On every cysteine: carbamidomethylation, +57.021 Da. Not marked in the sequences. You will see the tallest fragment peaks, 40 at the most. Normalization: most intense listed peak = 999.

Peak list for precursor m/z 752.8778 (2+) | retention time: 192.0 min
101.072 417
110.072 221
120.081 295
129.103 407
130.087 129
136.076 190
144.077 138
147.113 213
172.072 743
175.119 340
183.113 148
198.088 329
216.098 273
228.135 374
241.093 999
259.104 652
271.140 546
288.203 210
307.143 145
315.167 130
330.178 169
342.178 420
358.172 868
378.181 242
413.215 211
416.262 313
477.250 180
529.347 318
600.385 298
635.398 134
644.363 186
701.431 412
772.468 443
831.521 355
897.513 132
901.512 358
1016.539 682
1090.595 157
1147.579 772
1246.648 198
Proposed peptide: (carb)-SQVMDEATALQLR
Est. probability: 99%
Mods: carbamylation on the N-terminus
Theoretical neutral mass: 1503.7351 Da
Mass error: +3.9 ppm
Species: Homo sapiens
Stretches of unproven order: S1-Q2
Ion assignments:
* 101.072 = Q immonium
* 175.119 = y1
* 228.135 = int QV
* 241.093 = b2-18
* 259.104 = b2
* 288.203 = y2
* 330.178 = a3
* 358.172 = b3
* 416.262 = y3
* 529.347 = y4
* 600.385 = y5
* 701.431 = y6
* 772.468 = y7
* 901.512 = y8
* 1016.539 = y9
* 1147.579 = y10
* 1246.648 = y11

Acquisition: The sample was sourced from Homo sapiens. Experimental condition: material: cell line; strain: SNU119. Proteolytic enzyme: trypsin. MS2 fragmentation method: HCD.